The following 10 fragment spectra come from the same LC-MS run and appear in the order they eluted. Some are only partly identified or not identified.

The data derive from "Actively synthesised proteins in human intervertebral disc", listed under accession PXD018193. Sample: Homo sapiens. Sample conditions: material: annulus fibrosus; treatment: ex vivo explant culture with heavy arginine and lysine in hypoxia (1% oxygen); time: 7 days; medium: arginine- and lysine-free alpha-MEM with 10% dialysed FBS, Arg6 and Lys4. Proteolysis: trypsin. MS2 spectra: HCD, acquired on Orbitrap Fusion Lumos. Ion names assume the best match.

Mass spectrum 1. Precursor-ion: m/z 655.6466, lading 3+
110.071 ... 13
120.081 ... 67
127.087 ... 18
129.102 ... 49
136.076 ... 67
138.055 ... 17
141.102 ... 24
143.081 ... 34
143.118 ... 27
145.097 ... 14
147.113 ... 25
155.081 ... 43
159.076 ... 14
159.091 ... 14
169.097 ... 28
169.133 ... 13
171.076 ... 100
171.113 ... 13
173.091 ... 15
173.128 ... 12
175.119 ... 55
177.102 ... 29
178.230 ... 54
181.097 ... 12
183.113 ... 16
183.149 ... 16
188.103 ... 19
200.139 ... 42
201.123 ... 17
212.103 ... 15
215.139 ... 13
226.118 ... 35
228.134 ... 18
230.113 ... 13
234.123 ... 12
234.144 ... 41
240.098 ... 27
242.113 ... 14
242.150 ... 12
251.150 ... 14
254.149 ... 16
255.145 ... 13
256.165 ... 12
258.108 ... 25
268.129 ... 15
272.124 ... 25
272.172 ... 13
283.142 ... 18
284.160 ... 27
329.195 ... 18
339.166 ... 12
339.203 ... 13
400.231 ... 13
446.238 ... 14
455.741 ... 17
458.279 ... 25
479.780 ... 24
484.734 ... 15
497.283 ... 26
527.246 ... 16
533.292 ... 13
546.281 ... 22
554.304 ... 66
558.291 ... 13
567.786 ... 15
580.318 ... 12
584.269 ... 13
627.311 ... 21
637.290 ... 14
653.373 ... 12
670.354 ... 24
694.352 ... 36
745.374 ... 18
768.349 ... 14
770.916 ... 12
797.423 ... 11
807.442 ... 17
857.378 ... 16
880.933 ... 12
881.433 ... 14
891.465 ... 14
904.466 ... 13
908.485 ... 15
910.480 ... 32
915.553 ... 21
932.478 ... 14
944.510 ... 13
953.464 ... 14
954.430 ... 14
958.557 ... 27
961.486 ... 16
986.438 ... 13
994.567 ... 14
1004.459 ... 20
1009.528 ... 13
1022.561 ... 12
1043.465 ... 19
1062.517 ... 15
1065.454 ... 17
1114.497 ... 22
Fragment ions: 147.113: y1 +K, 234.144: y2 +S, 533.292: y5 +LAD, 670.354: y6 +H, 961.486: y8 +YQ, 857.378: b8, 1004.459: b9 +F, 584.269: b10²⁺ +Y, 129.102: y1-H2O, 768.349: b7-H2O, 986.438: b9-H2O, 110.071: imm. H, 120.081: imm. F, 136.076: imm. Y
Best candidate: [Carbamidomethyl]-ANSHFATAFYQHLADSK
Match confidence: less likely
Close rivals: ANSH[Carbamidomethyl]FATAFYQHLADSK [less likely]
Positional isomers that this scan does not fully resolve.

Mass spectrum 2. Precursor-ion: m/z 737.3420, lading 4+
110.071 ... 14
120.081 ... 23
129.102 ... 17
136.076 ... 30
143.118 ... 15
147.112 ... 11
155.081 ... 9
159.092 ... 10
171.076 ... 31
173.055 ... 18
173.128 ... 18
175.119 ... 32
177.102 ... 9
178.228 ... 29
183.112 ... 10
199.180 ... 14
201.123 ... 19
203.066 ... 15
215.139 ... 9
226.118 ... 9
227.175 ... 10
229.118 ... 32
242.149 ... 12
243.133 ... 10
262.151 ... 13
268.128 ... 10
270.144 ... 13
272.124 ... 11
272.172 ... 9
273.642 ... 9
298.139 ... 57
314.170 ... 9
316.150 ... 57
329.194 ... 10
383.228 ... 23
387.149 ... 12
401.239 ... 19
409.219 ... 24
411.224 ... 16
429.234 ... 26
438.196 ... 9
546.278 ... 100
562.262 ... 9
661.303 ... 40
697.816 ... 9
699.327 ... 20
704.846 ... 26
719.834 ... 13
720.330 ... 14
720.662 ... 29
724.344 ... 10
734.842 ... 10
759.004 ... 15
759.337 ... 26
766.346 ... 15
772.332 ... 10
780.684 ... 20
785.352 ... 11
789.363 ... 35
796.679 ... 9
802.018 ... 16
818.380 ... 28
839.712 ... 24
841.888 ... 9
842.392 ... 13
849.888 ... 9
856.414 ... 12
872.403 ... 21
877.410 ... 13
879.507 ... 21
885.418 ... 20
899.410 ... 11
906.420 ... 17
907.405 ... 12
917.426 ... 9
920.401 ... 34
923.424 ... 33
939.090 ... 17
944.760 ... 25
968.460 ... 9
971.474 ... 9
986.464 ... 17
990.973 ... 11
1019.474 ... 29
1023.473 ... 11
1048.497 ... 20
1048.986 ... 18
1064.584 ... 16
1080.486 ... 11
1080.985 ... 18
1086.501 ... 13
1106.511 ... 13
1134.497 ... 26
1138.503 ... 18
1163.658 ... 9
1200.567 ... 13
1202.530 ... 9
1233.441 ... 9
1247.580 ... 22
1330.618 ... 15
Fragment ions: 175.119: y1 +R, 262.151: y2 +S, 409.219: y3 +F, 546.278: y4 +H, 273.642: y4²⁺, 661.303: y5 +D, 789.363: y6 +Q, 920.401: y7 +M, 1019.474: y8 +V, 1134.497: y9 +D, 1247.580: y10 +L, 697.816: y11²⁺ +M[Oxidation], 766.346: y12²⁺ +H, 1080.486: y17²⁺, 720.662: y17³⁺, 759.004: y18³⁺ +N[Deamidated], 1202.530: y19²⁺ +E, 802.018: y19³⁺, 839.712: y20³⁺ +L, 877.410: y21³⁺ +L, 944.760: y23³⁺ +DS, 229.118: b2 +ID, 316.150: b3 +S, 429.234: b4 +L, 849.888: b14²⁺, 772.332: y6-NH3, 1330.618: y11-CH4SO, 298.139: b3-H2O, 411.224: b4-H2O, 699.327: b12-NH3²⁺, 201.123: a2, 401.239: a4, 199.180: internal LL-CO, 203.066: internal DS, 215.139: internal LE-CO, 227.175: internal LL, 243.133: internal LE, 110.071: imm. H, 120.081: imm. F, 759.337: y18³⁺ M+1, 1080.985: y17²⁺ M+1
Best candidate: IDSLLEN[Deamidated]DRQQTHM[Oxidation]LDVMQDHFSR with an M+1 precursor
Match confidence: more likely than not
Close rivals: IDSLLENDRQ[Deamidated]QTHM[Oxidation]LDVMQDHFSR with an M+1 precursor [less likely]
Species: Homo sapiens

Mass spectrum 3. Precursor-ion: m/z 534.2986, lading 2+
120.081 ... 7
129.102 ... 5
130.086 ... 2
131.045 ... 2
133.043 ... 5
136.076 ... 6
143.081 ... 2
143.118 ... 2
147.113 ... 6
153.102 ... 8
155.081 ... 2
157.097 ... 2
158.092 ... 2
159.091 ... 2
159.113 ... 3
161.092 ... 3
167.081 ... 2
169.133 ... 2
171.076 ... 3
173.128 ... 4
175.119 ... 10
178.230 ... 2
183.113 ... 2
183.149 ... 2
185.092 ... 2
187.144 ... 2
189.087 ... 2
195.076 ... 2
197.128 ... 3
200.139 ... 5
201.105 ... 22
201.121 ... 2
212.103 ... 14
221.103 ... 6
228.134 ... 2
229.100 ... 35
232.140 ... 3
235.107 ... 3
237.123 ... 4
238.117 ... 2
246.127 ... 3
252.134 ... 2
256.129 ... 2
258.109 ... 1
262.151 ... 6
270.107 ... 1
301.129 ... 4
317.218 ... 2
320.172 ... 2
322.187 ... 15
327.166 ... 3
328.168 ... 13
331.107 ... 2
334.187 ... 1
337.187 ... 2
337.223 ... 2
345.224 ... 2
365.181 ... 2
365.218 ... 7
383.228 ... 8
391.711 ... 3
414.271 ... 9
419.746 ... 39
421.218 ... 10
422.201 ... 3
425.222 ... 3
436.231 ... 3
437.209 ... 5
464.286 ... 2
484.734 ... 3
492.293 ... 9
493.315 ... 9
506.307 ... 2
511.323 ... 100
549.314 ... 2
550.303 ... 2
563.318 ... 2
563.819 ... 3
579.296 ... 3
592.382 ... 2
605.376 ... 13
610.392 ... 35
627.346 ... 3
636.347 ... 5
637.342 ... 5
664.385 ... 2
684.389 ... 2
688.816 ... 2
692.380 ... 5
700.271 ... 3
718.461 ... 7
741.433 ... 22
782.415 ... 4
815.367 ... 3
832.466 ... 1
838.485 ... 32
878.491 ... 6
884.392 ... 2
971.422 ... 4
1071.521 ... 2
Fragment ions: 147.113: y1 +K, 317.218: y3 +GI, 414.271: y4 +P, 511.323: y5 +P, 610.392: y6 +V, 741.433: y7 +M, 838.485: y8 +P, 419.746: y8²⁺, 131.045: b1 +[Carbamyl]-S, 327.166: b3 +VP, 129.102: y1-H2O, 130.086: y1-NH3, 212.103: b2-H2O, 155.081: internal PG, 169.133: internal VP-CO, 197.128: internal VP, 201.105: internal PM-CO, 229.100: internal PM, 252.134: internal PPG, 328.168: internal VPM, 365.218: internal PPGI, 425.222: internal PMVP, 579.296: internal PMVPPG
Best candidate: [Carbamyl]-SVPMVPPGIK
Match confidence: highly likely
Monoisotopic mass: 1066.5845 Da
Species: Homo sapiens
Order taken from the database: G8-I9

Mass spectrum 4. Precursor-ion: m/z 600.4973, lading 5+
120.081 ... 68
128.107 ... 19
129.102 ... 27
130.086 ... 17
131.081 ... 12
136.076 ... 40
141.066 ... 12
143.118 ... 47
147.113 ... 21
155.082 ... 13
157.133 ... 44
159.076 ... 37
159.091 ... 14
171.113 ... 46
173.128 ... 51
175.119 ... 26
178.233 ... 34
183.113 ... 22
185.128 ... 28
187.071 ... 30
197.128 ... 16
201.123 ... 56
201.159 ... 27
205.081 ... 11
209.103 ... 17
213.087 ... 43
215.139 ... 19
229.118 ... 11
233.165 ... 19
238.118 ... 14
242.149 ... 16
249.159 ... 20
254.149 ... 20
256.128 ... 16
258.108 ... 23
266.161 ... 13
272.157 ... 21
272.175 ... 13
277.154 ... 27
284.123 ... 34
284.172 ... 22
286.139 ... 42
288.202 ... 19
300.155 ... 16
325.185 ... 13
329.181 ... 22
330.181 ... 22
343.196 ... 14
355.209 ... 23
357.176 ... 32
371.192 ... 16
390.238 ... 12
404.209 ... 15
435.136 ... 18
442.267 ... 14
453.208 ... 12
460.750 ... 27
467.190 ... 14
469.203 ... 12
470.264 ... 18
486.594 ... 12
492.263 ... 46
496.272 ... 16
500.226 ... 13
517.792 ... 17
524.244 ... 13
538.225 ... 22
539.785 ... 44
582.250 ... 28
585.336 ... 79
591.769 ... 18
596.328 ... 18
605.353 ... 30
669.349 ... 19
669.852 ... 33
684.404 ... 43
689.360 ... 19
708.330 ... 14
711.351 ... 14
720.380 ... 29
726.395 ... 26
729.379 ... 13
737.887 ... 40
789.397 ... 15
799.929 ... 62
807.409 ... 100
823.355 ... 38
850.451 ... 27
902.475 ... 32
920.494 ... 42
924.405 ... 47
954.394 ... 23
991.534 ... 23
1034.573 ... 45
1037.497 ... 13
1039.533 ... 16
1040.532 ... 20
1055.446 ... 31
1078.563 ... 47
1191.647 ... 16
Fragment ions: 147.113: y1 +K, 284.172: y2 +H, 355.209: y3 +A, 492.263: y4 +H, 605.353: y5 +L, 720.380: y6 +D, 807.409: y7 +S, 404.209: y7²⁺, 920.494: y8 +L, 460.750: y8²⁺, 991.534: y9 +A, 496.272: y9²⁺, 1078.563: y10 +S, 539.785: y10²⁺, 1191.647: y11 +L, 596.328: y11²⁺, 689.360: y13²⁺ +N[Deamidated]A, 737.887: y14²⁺ +P, 171.113: b2 +VA, 286.139: b3 +D, 357.176: b4 +A, 470.264: b5 +L, 129.102: y1-H2O, 130.086: y1-NH3, 266.161: y2-H2O, 789.397: y7-H2O, 729.379: y14-NH3²⁺, 143.118: a2, 329.181: a4, 442.267: a5, 242.149: internal AVA, 258.108: internal ADA, 284.123: internal PN[Deamidated]A, 300.155: internal DAL, 343.196: internal ALSA, 371.192: internal ADAL, 453.208: internal SDLH, 467.190: internal HVDD
Best candidate: VADALTN[Deamidated]AVAHVDDMPN[Deamidated]ALSALSDLHAHK
Match confidence: more likely than not
Close rivals: VADALTNAVAHVDDMPN[Deamidated]ALSALSDLHAHK with an M+1 precursor [less likely]
Deamidation and a 13C precursor both add about 1 Da.
Species: Homo sapiens

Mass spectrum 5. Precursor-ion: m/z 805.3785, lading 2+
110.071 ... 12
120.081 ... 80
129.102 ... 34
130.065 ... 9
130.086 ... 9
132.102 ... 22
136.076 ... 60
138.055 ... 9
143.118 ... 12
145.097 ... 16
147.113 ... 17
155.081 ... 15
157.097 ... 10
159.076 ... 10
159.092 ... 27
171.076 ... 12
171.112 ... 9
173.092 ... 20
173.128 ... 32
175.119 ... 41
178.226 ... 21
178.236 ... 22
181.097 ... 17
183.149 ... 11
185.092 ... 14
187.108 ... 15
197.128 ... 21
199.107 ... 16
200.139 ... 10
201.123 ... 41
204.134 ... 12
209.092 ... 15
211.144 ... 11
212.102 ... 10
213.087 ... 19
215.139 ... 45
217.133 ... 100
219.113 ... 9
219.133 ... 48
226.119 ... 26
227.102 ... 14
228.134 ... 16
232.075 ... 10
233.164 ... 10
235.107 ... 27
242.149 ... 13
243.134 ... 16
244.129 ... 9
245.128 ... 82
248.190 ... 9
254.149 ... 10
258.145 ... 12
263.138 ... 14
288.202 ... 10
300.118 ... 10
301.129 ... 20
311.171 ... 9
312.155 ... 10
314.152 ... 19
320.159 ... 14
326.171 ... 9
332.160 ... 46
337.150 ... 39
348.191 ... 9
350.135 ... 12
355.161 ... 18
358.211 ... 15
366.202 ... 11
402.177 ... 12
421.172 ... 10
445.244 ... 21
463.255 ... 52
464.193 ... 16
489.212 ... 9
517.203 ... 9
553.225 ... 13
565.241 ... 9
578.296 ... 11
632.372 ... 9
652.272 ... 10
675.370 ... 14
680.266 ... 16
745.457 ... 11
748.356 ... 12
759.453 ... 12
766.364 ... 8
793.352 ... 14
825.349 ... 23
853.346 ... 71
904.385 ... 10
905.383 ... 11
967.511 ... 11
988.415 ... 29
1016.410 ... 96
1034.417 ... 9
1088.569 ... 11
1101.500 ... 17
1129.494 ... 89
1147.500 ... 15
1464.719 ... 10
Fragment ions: 132.102: y1 +L, 219.133: y2 +S, 366.202: y3 +F, 463.255: y4 +P, 227.102: b2 +EP, 355.161: b3 +Q, 1034.417: b8, 1147.500: b9 +L, 201.123: y2-H2O, 348.191: y3-H2O, 445.244: y4-H2O, 209.092: b2-H2O, 337.150: b3-H2O, 553.225: b5-H2O, 853.346: b7-H2O, 1016.410: b8-H2O, 1129.494: b9-H2O, 199.107: a2, 314.152: internal PFS-H2O, 332.160: internal PFS, 358.211: internal LPF, 402.177: internal TYH, 464.193: internal YHY, 517.203: internal DTYH, 565.241: internal TYHY, 110.071: imm. H, 120.081: imm. F, 136.076: imm. Y
Best candidate: EPQDTYHYLPFSL
Match confidence: almost certain
Monoisotopic mass: 1608.7460 Da
Species: Homo sapiens
Order taken from the database: E1-P2, D4-Y8

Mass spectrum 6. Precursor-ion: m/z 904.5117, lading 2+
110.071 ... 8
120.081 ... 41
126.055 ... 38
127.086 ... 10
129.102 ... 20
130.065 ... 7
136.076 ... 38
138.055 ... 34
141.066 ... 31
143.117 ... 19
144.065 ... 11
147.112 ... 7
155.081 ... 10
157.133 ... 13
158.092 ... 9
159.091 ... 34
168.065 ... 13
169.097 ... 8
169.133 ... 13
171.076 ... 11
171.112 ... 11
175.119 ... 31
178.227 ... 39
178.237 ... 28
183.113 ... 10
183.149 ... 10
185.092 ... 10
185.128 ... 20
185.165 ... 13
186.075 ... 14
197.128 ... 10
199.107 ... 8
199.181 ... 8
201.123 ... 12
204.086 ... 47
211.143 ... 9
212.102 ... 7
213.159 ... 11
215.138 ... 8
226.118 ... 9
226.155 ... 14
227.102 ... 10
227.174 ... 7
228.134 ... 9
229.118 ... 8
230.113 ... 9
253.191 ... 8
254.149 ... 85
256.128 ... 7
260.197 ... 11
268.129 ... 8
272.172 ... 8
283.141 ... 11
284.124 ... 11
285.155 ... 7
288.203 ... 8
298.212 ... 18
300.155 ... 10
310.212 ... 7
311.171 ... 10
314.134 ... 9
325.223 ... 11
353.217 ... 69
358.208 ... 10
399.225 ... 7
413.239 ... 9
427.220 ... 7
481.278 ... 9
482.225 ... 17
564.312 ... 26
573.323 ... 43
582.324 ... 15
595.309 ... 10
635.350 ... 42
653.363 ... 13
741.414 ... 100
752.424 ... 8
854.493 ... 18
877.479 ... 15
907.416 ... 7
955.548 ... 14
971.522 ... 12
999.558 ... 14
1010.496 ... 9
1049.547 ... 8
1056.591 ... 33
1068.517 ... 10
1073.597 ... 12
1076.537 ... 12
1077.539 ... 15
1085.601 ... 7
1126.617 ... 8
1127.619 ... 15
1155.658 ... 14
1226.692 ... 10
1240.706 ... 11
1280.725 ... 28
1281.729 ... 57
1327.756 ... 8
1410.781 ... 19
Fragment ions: 147.112: y1 +K, 999.558: y10, 1056.591: y11 +G, 1155.658: y12 +V, 1226.692: y13 +A, 254.149: b3 +GVP, 311.171: b4 +G, 129.102: a2, 226.155: a3
Best candidate: GVPGIVGAVGQIGNTGPKGK with an M+2 precursor
Match confidence: less likely

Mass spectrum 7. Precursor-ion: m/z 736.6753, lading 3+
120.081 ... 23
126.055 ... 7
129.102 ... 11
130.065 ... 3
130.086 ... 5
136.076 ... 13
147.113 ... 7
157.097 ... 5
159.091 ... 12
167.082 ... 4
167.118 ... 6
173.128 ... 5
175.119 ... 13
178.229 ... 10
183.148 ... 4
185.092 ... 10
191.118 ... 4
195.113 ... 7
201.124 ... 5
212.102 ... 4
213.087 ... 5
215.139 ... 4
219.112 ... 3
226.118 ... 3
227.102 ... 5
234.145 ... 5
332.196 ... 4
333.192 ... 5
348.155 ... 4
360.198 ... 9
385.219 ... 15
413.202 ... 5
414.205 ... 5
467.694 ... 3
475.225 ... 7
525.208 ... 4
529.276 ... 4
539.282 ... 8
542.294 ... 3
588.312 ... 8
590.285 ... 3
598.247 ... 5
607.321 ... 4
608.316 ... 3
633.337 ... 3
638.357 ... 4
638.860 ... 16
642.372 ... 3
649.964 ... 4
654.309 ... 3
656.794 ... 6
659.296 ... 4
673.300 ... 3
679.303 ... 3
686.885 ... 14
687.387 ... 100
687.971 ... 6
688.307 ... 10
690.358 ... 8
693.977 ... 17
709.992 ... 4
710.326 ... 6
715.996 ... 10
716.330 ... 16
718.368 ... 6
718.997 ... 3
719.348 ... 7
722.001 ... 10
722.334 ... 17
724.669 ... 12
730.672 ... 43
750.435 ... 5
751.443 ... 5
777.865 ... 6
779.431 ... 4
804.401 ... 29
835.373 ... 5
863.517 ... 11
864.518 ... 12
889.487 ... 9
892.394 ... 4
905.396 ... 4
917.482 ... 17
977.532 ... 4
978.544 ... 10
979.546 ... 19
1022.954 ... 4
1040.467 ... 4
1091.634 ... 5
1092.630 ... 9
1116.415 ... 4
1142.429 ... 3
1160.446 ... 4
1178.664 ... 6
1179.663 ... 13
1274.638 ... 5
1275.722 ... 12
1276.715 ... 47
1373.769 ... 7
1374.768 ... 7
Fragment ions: 147.113: y1 +K, 234.145: y2 +S, 539.282: y5 +GTF, 654.309: y6 +D, 525.208: y9²⁺ +D[Cation:Ca]IE, 385.219: b3 +RLD, 633.337: b5 +FT, 690.358: b6 +G, 804.401: b7 +N, 917.482: b8 +L, 656.794: b11²⁺ +IED[Cation:Ca], 777.865: b13²⁺ +IE, 835.373: b14²⁺ +D, 129.102: y1-H2O, 130.086: y1-NH3, 1160.446: y10-H2O, 905.396: b16-H2O²⁺, 889.487: a8, 730.672: prec-H2O³⁺, 120.081: imm. F
Best candidate: RLDFTGNLIEDIEDGTFSK and a calcium ion in place of two protons (+37.947 Da), position not fixed by the fragments
Match confidence: highly likely
Species: Homo sapiens

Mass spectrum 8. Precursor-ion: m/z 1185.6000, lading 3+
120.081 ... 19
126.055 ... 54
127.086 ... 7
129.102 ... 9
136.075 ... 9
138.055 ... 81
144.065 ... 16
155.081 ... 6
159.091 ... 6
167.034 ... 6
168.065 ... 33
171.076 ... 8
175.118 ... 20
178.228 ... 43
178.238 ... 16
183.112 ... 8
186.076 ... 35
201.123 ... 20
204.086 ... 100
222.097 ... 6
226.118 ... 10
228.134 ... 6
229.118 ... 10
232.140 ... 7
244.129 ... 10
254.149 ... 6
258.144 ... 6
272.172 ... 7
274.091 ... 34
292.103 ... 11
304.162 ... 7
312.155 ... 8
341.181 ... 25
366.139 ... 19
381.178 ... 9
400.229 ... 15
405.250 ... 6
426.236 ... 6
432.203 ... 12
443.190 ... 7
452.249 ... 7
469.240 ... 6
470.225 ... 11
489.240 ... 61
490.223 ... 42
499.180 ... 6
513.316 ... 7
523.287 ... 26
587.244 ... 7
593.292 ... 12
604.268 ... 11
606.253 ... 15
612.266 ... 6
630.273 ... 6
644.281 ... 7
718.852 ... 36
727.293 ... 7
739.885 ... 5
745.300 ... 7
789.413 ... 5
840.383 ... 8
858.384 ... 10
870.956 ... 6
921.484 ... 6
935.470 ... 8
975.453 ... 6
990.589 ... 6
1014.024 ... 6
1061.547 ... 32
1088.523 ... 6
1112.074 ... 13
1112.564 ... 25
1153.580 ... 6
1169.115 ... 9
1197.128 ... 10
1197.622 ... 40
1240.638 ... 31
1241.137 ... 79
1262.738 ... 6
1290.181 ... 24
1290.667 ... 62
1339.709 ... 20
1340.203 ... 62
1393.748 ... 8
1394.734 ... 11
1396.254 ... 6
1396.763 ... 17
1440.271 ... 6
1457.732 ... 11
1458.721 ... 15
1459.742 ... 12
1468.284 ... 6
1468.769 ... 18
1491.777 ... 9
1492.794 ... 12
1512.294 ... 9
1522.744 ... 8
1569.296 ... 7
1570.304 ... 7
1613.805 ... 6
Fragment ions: 175.118: y1 +R, 304.162: y2 +E, 489.240: y4 +GQ, 604.268: y5 +D, 739.885: y12²⁺, 789.413: y13²⁺ +V, 870.956: y14²⁺ +Y, 935.470: y15²⁺ +E, 1112.564: y19²⁺, 1169.115: y20²⁺ +L, 1197.622: y21²⁺ +G, 1241.137: y22²⁺ +S, 1290.667: y23²⁺ +V, 1340.203: y24²⁺ +V, 1396.763: y25²⁺ +I, 1440.271: y26²⁺ +S, 1468.769: y27²⁺ +G, 1512.294: y28²⁺ +S, 229.118: b2 +EV, 975.453: b10, 587.244: y5-NH3, 312.155: b3-H2O, 745.300: b8-H2O, 858.384: b9-H2O, 201.123: a2, 226.118: internal VSG-H2O, 244.129: internal VSG, 254.149: internal PGV, 258.144: internal GSI, 136.075: imm. Y
Best candidate: EVTSDSGSIVVSGLTPGVEYVYTIQ[Deamidated]VLRDGQER
Match confidence: highly likely
Close rivals: EVTSDSGSIVVSGLTPGVEYVYTIQVLRDGQ[Deamidated]ER [less likely]
Positional isomers that this scan does not fully resolve.
Monoisotopic mass: 3553.7788 Da
Species: Homo sapiens
Order taken from the database: E1-V2, T3-D5, T15-V18, Y22-R28, G30-Q31

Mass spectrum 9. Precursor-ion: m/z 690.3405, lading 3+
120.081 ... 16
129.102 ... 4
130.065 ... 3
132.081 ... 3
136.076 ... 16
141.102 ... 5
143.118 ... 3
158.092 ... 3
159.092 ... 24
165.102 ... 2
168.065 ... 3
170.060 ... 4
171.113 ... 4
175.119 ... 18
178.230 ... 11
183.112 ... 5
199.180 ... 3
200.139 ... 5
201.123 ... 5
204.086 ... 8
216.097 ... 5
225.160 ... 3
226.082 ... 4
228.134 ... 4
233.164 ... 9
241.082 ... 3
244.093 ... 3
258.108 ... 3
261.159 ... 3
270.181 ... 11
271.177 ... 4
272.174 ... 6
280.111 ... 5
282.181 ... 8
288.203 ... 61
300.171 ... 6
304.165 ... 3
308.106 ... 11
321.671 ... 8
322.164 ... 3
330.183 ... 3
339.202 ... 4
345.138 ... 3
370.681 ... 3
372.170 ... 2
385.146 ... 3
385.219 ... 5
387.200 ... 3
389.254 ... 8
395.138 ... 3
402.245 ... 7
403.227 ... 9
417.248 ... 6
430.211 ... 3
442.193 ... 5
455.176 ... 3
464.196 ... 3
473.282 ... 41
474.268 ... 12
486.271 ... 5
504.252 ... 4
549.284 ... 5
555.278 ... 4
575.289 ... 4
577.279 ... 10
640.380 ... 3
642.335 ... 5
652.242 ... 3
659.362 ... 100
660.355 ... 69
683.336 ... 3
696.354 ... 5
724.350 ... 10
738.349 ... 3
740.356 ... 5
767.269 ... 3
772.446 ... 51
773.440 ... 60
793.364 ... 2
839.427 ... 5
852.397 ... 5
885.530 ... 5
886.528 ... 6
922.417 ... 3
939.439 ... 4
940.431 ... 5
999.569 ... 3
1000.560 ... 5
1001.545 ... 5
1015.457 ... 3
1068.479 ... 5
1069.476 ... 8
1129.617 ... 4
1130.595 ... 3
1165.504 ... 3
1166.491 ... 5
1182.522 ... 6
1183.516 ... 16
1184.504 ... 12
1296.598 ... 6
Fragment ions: 175.119: y1 +R, 288.203: y2 +L, 402.245: y3 +N, 473.282: y4 +A, 659.362: y5 +W, 330.183: y5²⁺, 772.446: y6 +I, 885.530: y7 +I, 1000.560: y8 +N[Deamidated], 171.113: b2 +LG, 270.181: b3 +V, 417.248: b4 +F, 577.279: b5 +C[Carbamidomethyl], 724.350: b6 +F, 939.439: b8 +SQ, 1068.479: b9 +E, 1183.516: b10 +N[Deamidated], 1296.598: b11 +I, 158.092: y1-NH3, 271.177: y2-NH3, 385.219: y3-NH3, 642.335: y5-NH3, 321.671: y5-NH3²⁺, 793.364: b7-H2O, 922.417: b8-NH3, 1165.504: b10-H2O, 1166.491: b10-NH3, 143.118: a2, 389.254: a4, 549.284: a5, 696.354: a6, 200.139: internal NL-CO, 216.097: internal SQ, 228.134: internal NL, 258.108: internal QE, 272.174: internal IW-CO, 280.111: internal FC[Carbamidomethyl]-CO, 300.171: internal IW, 304.165: internal GVF, 308.106: internal FC[Carbamidomethyl], 345.138: internal SQE, 395.138: internal C[Carbamidomethyl]FS, 455.176: internal FC[Carbamidomethyl]F, 464.196: internal GVFC[Carbamidomethyl], 120.081: imm. F, 159.092: imm. W, 886.528: y7 M+1, 1069.476: b9 M+1
Best candidate: LGVFC[Carbamidomethyl]FSQEN[Deamidated]IIWANLR with an M+1 precursor
Match confidence: about even
Close rivals: LGVFC[Carbamidomethyl]FSQ[Deamidated]EN[Deamidated]IIWANLR [less likely]
Deamidation and a 13C precursor both add about 1 Da.

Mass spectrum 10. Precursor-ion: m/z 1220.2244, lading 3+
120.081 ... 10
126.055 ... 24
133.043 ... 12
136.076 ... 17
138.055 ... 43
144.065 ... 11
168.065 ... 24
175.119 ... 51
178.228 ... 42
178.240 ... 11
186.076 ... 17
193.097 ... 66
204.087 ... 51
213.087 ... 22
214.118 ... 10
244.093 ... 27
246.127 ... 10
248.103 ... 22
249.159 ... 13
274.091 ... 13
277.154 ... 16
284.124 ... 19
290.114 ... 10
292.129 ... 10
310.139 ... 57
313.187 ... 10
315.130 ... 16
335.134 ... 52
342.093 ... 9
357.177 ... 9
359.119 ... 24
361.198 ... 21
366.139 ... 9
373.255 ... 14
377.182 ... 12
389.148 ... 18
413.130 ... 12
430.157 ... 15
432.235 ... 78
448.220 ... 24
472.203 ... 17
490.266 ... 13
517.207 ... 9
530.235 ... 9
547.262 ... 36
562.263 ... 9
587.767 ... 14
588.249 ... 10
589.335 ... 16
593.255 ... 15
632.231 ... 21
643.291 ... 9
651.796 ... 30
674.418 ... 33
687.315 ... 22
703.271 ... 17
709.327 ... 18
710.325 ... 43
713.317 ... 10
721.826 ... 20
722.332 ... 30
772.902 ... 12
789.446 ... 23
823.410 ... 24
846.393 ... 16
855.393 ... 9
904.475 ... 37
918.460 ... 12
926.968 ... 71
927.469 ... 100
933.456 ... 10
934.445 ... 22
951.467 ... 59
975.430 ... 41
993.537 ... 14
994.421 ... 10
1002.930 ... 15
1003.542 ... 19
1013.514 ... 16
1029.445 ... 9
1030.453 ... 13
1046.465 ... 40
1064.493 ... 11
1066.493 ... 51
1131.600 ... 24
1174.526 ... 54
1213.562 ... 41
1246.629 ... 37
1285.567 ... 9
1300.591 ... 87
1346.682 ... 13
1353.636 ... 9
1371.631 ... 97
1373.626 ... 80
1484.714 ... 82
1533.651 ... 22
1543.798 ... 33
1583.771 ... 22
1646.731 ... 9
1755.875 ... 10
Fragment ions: 175.119: y1 +R, 361.198: y2 +W, 432.235: y3 +A, 547.262: y4 +D, 710.325: y5 +Y, 823.410: y6 +L, 951.467: y7 +Q, 1066.493: y8 +D, 1213.562: y9 +F, 1300.591: y10 +S, 1371.631: y11 +A, 1484.714: y12 +I, 1583.771: y13 +V, 335.134: b2 +[Carbamidomethyl]-YN, 448.220: b3 +L, 562.263: b4 +N, 709.327: b5 +F, 846.393: b6 +H, 975.430: b7 +E, 1046.465: b8 +A, 1174.526: b9 +Q, 587.767: b9²⁺, 651.796: b10²⁺ +Q, 1373.626: b11 +A, 687.315: b11²⁺, 1533.651: b12 +C[Carbamidomethyl], 1646.731: b13 +L, 1002.930: b16²⁺ +DQD, 530.235: y4-NH3, 933.456: y7-H2O, 934.445: y7-NH3, 1029.445: b8-NH3, 1285.567: b10-NH3, 994.421: b16-NH3²⁺, 193.097: a1, 244.093: internal DQ, 249.159: internal LY-CO, 277.154: internal LY, 315.130: internal QDA, 357.177: internal LDQ, 359.119: internal DQD, 389.148: internal C[Carbamidomethyl]LD, 430.157: internal DQDA, 472.203: internal LDQD, 517.207: internal C[Carbamidomethyl]LDQ, 120.081: imm. F, 133.043: imm. C(cam), 136.076: imm. Y
Best candidate: [Carbamidomethyl]-YNLNFHEAQQAC[Carbamidomethyl]LDQDAVIASFDQLYDAWR
Match confidence: more likely than not